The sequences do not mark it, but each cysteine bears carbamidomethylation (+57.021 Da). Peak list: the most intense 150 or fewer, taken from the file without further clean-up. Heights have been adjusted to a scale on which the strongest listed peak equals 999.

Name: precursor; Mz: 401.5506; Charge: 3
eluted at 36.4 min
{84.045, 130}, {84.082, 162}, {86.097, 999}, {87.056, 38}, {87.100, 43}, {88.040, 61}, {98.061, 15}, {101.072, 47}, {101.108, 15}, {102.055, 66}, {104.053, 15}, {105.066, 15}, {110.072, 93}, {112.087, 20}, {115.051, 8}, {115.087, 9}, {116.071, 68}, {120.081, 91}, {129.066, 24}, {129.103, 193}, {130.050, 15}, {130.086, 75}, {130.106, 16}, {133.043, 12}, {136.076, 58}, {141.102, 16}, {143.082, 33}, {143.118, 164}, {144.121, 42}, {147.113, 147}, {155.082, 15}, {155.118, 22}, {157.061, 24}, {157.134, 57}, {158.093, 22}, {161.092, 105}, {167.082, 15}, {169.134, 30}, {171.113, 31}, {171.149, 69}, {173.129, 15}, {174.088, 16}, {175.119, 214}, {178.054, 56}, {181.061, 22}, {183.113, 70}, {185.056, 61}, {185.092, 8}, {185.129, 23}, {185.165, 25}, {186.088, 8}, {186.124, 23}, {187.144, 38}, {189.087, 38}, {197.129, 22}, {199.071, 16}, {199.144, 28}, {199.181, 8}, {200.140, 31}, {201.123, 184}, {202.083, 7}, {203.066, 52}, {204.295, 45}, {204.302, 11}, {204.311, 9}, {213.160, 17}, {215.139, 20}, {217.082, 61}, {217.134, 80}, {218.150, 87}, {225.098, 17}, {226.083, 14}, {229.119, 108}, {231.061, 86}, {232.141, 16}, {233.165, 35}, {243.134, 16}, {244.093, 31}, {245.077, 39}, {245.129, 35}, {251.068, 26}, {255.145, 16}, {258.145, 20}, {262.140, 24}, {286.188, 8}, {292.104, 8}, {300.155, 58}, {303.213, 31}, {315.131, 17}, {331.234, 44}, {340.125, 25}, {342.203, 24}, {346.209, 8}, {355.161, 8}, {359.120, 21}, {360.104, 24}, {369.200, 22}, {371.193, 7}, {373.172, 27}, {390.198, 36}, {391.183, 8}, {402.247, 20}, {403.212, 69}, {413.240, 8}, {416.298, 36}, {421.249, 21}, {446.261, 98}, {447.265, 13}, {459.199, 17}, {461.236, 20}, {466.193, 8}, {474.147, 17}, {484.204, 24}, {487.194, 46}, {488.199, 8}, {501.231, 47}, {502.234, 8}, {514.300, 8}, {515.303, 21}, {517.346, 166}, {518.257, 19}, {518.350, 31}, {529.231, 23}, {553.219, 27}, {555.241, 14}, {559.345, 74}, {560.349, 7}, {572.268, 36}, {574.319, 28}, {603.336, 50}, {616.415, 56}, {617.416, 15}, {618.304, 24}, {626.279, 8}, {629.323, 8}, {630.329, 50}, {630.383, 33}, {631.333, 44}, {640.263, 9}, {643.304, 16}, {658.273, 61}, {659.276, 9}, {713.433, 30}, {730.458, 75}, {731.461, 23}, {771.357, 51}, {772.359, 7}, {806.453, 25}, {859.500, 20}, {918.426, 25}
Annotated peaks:
84.045 → imm(E-H2O)
84.082 → imm(K-NH3)
86.097 → imm(L/I)
87.056 → imm(N)
87.100 → imm(L/I) isotope
88.040 → imm(D)
101.108 → imm(K)
102.055 → imm(E)
112.087 → imm(R-NH3)
158.093 → y1-NH3
175.119 → y1
200.140 → y3-NH3++
201.123 → a2
229.119 → b2
286.188 → y2-NH3
303.213 → y2
359.120 → int(DEN)
360.104 → int(DDE)
416.298 → y3
421.249 → y7-H2O++
474.147 → int(DDEN)
517.346 → y4
518.350 → y4 isotope
616.415 → y5
617.416 → y5 isotope
713.433 → y6-NH3
730.458 → y6
731.461 → y6 isotope
859.500 → y7
Possible sequences:
1. LDDENVTLKR (confidence 0.99)
Mods: none; Formula: C50H87N15O19; Intensity explained: 39%; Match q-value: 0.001

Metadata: Protease for the digest: trypsin. For these measurements the instrument was Q Exactive.